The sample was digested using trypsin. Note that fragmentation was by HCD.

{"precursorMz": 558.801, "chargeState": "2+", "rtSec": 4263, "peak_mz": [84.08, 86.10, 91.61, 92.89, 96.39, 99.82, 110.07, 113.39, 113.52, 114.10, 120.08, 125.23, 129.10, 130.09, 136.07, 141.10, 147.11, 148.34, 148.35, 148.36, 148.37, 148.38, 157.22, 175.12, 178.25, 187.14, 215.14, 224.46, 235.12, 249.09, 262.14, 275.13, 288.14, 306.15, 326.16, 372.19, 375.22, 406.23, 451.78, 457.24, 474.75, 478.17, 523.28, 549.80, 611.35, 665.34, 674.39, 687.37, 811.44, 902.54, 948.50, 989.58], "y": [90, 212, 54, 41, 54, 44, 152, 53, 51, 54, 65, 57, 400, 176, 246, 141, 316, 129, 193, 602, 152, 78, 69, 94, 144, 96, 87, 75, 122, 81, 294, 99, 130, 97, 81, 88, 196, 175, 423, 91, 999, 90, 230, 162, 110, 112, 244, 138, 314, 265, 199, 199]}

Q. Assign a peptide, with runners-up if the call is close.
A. APHHWLLDK
Assignment confidence: 0.99

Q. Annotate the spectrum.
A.
mz,ion
474.75,y7^2+
129.10,y1-H2O
147.11,y1
811.44,y6
262.14,y2
674.39,y5
523.28,y8^2+
86.10,imm(L/I)
948.50,y7
375.22,y3
130.09,y1-NH3
406.23,y6^2+
549.80,p-H2O^2+
110.07,imm(H)
141.10,a2
288.14,b3-H2O
235.12,internal-PH
275.13,internal-HH
306.15,b3
84.08,imm(K-NH3)

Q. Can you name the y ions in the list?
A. y1, y2, y3, y5, y6, y7 and y8.

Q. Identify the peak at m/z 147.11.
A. m/z 147.11 = y1; the last residue (K), charge 1+.

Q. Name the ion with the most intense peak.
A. m/z 474.75 is y7^2+: the last 7 residues (HHWLLDK), charge 2+.